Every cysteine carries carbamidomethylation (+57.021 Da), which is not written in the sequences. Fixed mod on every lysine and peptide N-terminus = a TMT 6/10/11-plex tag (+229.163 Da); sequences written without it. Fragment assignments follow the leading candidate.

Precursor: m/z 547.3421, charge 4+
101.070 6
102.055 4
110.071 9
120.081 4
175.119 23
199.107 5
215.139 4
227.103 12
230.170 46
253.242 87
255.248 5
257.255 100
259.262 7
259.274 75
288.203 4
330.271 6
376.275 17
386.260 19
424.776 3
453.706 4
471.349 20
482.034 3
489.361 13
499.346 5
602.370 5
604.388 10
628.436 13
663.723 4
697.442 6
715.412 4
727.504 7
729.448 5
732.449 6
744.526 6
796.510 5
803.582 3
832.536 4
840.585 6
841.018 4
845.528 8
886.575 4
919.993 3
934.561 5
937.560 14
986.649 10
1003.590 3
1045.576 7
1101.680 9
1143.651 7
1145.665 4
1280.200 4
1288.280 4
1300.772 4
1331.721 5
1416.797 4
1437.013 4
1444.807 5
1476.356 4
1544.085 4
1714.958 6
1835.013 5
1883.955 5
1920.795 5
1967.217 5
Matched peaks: {"175.119": "y1", "288.203": "y2", "744.526": "y4", "986.649": "y6", "1101.680": "y7", "1300.772": "y9", "886.575": "b4", "628.436": "y3-NH3", "727.504": "y4-NH3", "840.585": "y5-NH3", "729.448": "precursor+++", "101.070": "imm. Q", "102.055": "imm. E", "230.170": "whole tag"}
Proposed peptides:
1. KLADAQDEIVKLR 90%
Chemical formula: C89[13C]12H175N22[15N]3O27
Calculated monoisotopic mass: 2185.3403 Da
Precursor error: -0.5 ppm
Explained intensity: 21%
Residues the ladder does not order: K1-D4, A5-Q6, E8-I9, V10-K11

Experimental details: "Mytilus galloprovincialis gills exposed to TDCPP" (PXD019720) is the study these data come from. Sample: Mytilus galloprovincialis. Experimental condition: run type: fraction series; material: gills; mixed conditions: control, solvent control (acetone) and TDCPP 10 µg/L at 7 and 28 days; extract: high pH reversed-phase peptide fraction; fraction: fraction 5. Digestion of the proteins employed trypsin. MS used: LTQ Orbitrap Elite.